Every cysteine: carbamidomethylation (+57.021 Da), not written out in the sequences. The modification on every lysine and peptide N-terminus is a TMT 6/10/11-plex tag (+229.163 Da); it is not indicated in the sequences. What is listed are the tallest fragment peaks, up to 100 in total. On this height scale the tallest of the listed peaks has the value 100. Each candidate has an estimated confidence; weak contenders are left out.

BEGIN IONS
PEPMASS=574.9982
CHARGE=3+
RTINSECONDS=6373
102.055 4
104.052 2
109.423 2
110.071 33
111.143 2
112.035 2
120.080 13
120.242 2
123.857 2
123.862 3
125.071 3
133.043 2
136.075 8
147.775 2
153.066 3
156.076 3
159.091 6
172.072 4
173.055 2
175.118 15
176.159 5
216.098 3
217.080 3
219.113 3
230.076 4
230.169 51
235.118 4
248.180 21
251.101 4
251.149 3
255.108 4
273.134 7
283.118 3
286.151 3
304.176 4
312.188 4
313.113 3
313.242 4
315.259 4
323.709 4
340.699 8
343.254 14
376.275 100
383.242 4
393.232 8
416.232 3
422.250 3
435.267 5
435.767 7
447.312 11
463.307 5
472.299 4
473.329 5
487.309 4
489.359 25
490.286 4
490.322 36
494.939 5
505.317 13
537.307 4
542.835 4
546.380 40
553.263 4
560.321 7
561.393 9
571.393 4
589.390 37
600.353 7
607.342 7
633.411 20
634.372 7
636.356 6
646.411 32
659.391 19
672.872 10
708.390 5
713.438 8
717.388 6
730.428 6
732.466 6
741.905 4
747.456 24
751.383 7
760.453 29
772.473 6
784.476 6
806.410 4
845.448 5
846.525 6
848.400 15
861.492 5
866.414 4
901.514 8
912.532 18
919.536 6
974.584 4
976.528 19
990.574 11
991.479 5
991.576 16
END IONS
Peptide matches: {"LFVGNTDNSGLK": 0.99}
Mods: only the fixed ones; Calculated mass: 1721.9718 Da; Mass error: +0.6 ppm; Explained intensity: 50%; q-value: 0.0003; Precursor neutral mass: 1721.973 Da; Residues the ladder does not order: T6-D7
Peak labels: 376.275 y1 +K | 489.359 y2 +L | 546.380 y3 +G | 633.411 y4 +S | 747.456 y5 +N | 343.254 b1 +L | 490.322 b2 +F | 589.390 b3 +V | 646.411 b4 +G | 760.453 b5 +N | 976.528 b7 +TD | 730.428 y5-NH3 | 845.448 y6-NH3 | 315.259 a1 | 561.393 a3 | 172.072 internal-GN | 216.098 internal-NT | 217.080 internal-TD | 230.076 internal-DN | 120.080 Imm-F | 230.169 whole tag

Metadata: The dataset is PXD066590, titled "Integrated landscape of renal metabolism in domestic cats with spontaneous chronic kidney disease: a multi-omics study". The sample was taken from Felis catus. Conditions of this sample: material: kidney cortex. Peptides were generated by digestion with trypsin. Instrument for these spectra: Orbitrap Fusion Lumos.